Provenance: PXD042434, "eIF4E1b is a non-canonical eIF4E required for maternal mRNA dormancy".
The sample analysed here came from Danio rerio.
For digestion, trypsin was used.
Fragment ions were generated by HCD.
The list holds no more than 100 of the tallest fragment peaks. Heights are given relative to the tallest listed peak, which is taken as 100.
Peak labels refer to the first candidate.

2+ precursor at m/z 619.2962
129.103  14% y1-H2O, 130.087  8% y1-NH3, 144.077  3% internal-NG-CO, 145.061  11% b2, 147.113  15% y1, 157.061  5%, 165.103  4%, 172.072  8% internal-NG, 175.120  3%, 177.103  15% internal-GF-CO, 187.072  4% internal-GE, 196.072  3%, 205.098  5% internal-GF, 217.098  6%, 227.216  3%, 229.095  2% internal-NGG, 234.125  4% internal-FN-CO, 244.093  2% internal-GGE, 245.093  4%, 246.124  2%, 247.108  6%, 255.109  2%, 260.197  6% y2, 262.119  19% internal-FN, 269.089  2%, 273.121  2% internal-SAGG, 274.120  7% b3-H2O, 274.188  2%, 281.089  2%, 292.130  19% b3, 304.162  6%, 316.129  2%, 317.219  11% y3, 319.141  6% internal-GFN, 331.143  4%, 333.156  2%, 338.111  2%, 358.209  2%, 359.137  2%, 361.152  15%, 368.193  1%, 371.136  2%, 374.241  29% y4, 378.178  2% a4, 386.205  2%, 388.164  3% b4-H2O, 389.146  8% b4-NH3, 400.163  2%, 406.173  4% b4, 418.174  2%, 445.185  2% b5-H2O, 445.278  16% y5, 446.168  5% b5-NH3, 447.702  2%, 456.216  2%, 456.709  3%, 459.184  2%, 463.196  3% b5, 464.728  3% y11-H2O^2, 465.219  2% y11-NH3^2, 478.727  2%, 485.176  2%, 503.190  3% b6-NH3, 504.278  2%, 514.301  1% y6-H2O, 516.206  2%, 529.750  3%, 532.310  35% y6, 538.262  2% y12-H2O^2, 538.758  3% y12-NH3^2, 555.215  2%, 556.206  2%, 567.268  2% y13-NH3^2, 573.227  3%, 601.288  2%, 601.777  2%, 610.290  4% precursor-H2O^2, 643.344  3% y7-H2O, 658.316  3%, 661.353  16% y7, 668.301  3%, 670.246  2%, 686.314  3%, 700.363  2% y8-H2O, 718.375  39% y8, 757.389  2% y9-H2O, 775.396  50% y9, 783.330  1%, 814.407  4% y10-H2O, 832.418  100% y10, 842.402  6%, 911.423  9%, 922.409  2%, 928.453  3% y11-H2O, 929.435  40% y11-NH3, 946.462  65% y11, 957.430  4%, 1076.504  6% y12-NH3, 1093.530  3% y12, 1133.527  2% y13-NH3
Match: SGFNGGGESAGGLK (confidence 99%)
Chemical formula: C51H80N16O20
Error: +3.5 ppm
Bond coverage: 12 of 13
Source protein: Protein angel homolog 1 (angel1, A0A8M9Q6S3)
Organism: Danio rerio
Precursor neutral mass: 1236.578 Da